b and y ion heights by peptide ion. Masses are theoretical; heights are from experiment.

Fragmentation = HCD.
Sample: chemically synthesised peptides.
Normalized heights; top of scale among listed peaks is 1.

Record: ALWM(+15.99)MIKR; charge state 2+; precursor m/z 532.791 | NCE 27
```text
175.119 / 1.00 = y1
185.128 / 0.74 = b2
303.214 / 0.19 = y2
371.208 / 0.24 = b3
416.298 / 0.15 = y3
440.730 / 0.17 = y6^2
694.374 / 0.27 = y5
880.453 / 0.12 = y6
```

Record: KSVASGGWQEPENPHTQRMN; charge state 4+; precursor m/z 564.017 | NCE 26
```text
133.061 / 0.10 = y1
216.134 / 0.02 = b2
315.203 / 0.01 = b3
386.240 / 0.04 = b4
387.201 / 0.10 = b8^2
393.687 / 0.02 = y6^2
408.524 / 0.15 = y10^3
442.214 / 0.05 = y7^2
451.230 / 0.05 = b9^2
473.272 / 0.01 = b5
494.225 / 0.01 = y12^3
499.235 / 0.04 = y8^2
515.751 / 0.05 = b10^2
530.293 / 0.03 = b6
548.261 / 0.01 = y4
556.251 / 0.02 = y13^3
564.278 / 1.00 = b11^2
587.315 / 0.15 = b7
612.283 / 0.78 = y10^2
649.309 / 0.03 = y5
676.804 / 0.18 = y11^2
740.833 / 0.08 = y12^2
773.394 / 0.16 = b8
786.368 / 0.02 = y6
883.420 / 0.05 = y7
901.453 / 0.05 = b9
995.480 / 0.01 = b18^2
997.463 / 0.02 = y8
1030.495 / 0.02 = b10
```

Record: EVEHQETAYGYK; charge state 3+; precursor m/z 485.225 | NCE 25
```text
147.113 / 0.12 = y1
229.118 / 0.03 = b2
265.634 / 0.22 = y4^2
301.153 / 0.05 = y5^2
310.176 / 0.10 = y2
351.676 / 0.04 = y6^2
367.198 / 0.48 = y3
462.707 / 0.01 = b8^2
530.261 / 1.00 = y4
548.757 / 0.20 = y9^2
601.298 / 0.71 = y5
613.278 / 0.24 = y10^2
662.812 / 0.05 = y11^2
702.346 / 0.32 = y6
752.321 / 0.01 = b6
831.388 / 0.07 = y7
959.447 / 0.06 = y8
```

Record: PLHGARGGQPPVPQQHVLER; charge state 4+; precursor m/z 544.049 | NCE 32
```text
175.119 / 0.18 = y1
211.144 / 0.15 = b2
327.190 / 0.13 = y5^2
348.203 / 0.12 = b3
417.246 / 0.25 = y3
433.910 / 0.23 = y11^3
437.736 / 0.64 = b9^2
486.262 / 0.36 = b10^2
503.775 / 1.00 = y8^2
516.314 / 0.30 = y4
534.789 / 0.14 = b11^2
553.294 / 0.04 = b16^3
584.323 / 0.45 = b12^2
586.317 / 0.03 = b17^3
609.331 / 0.39 = y17^3
650.362 / 0.32 = y11^2
653.373 / 0.39 = y5
655.017 / 0.61 = y18^3
781.432 / 0.25 = y6
874.464 / 0.22 = b9
909.490 / 0.11 = y7
1006.543 / 0.65 = y8
1167.638 / 0.03 = b12
```

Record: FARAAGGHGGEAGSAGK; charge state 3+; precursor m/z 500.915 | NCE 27
```text
147.113 / 0.14 = y1
204.134 / 0.19 = y2
219.113 / 0.01 = b2
275.171 / 0.07 = y3
362.203 / 0.03 = y4
375.214 / 0.03 = b3
384.699 / 0.87 = b8^2
413.209 / 0.42 = b9^2
419.225 / 0.09 = y5
435.707 / 0.19 = y10^2
441.720 / 0.15 = b10^2
464.218 / 0.04 = y11^2
490.262 / 0.20 = y6
506.241 / 0.43 = b11^2
517.288 / 0.02 = b5
528.247 / 0.02 = y13^2
541.760 / 0.22 = b12^2
563.765 / 0.04 = y14^2
570.271 / 0.16 = b13^2
574.310 / 0.03 = b6
613.787 / 0.30 = b14^2
619.305 / 0.08 = y7
631.331 / 0.50 = b7
641.816 / 0.02 = y15^2
649.305 / 0.23 = b15^2
676.326 / 0.28 = y8
677.335 / 0.08 = y16^2
677.816 / 0.34 = b16^2
733.348 / 1.00 = y9
768.390 / 0.06 = b8
825.411 / 0.01 = b9
```

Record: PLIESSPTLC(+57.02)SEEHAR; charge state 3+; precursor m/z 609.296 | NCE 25
```text
175.119 / 0.04 = y1
211.144 / 0.58 = b2
246.156 / 0.07 = y2
324.228 / 0.15 = b3
364.670 / 0.04 = y6^2
383.215 / 0.05 = y3
444.685 / 0.08 = y7^2
453.271 / 0.12 = b4
512.258 / 0.10 = y4
600.277 / 0.43 = y10^2
627.335 / 0.07 = b6
641.300 / 0.09 = y5
643.793 / 0.18 = y11^2
687.309 / 0.29 = y12^2
728.332 / 0.30 = y6
751.831 / 0.44 = y13^2
790.867 / 0.05 = b14^2
808.373 / 1.00 = y14^2
825.435 / 0.10 = b8
864.915 / 0.17 = y15^2
888.363 / 0.31 = y7
1001.447 / 0.10 = y8
1199.547 / 0.07 = y10
```

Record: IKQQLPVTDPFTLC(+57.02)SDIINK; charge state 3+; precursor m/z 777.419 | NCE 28
```text
147.113 / 0.11 = y1
242.186 / 0.09 = b2
261.156 / 0.43 = y2
354.724 / 0.08 = b6^2
370.245 / 0.05 = b3
374.240 / 0.27 = y3
404.258 / 0.03 = b7^2
425.210 / 0.14 = y7^2
454.782 / 0.04 = b8^2
481.752 / 0.09 = y8^2
487.324 / 0.12 = y4
498.303 / 0.36 = b4
512.295 / 0.13 = b9^2
532.276 / 0.08 = y9^2
560.822 / 0.12 = b10^2
602.351 / 0.12 = y5
611.388 / 0.63 = b5
634.356 / 0.06 = b11^2
654.337 / 0.91 = y11^2
684.880 / 0.11 = b12^2
689.383 / 0.42 = y6
708.440 / 0.03 = b6
711.850 / 0.08 = y12^2
762.374 / 0.02 = y13^2
807.509 / 0.18 = b7
849.413 / 1.00 = y7
860.435 / 0.25 = y15^2
908.556 / 0.10 = b8
916.977 / 0.04 = y16^2
922.467 / 0.07 = b16^2
962.498 / 0.53 = y8
979.009 / 0.02 = b17^2
1023.583 / 0.55 = b9
1045.035 / 0.02 = y18^2
1063.545 / 0.53 = y9
1210.614 / 0.12 = y10
1267.704 / 0.09 = b11
1307.666 / 0.26 = y11
1368.752 / 0.04 = b12
1422.693 / 0.06 = y12
1523.741 / 0.04 = y13
```

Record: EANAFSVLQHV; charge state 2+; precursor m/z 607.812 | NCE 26
```text
118.086 / 0.01 = y1
201.087 / 0.11 = b2
255.145 / 0.27 = y2
315.130 / 0.21 = b3
383.204 / 0.10 = y3
386.167 / 0.18 = b4
415.232 / 0.02 = y7^2
450.751 / 0.01 = y8^2
496.288 / 0.36 = y4
507.772 / 0.03 = y9^2
533.235 / 0.06 = b5
549.272 / 0.01 = b10^2
595.356 / 0.22 = y5
620.267 / 0.02 = b6
682.388 / 1.00 = y6
719.336 / 0.01 = b7
829.457 / 0.81 = y7
832.420 / 0.01 = b8
900.494 / 0.23 = y8
1014.537 / 0.20 = y9
1085.574 / 0.01 = y10
1097.537 / 0.01 = b10
```

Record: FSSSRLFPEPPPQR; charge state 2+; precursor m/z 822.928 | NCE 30
```text
175.119 / 0.12 = y1
565.273 / 0.04 = b5
574.790 / 0.01 = b10^2
594.336 / 1.00 = y5
662.362 / 0.02 = y11^2
705.878 / 0.01 = y12^2
820.431 / 0.14 = y7
825.425 / 0.05 = b7
967.500 / 0.06 = y8
1051.521 / 0.81 = b9
1080.584 / 0.04 = y9
1148.573 / 0.04 = b10
1470.738 / 0.04 = b13
```

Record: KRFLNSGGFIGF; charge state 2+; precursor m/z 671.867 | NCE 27
```text
166.086 / 0.29 = y1
223.108 / 0.34 = y2
285.203 / 0.03 = b2
336.192 / 0.14 = y3
430.741 / 0.08 = b8^2
432.272 / 0.01 = b3
483.260 / 0.01 = y4
504.275 / 0.93 = b9^2
545.356 / 0.09 = b4
560.817 / 0.88 = b10^2
589.327 / 0.34 = b11^2
659.399 / 0.15 = b5
746.431 / 0.07 = b6
803.452 / 0.08 = b7
860.474 / 0.21 = b8
1007.542 / 1.00 = b9
1120.626 / 0.27 = b10
1177.648 / 0.12 = b11
1214.632 / 0.05 = y11
```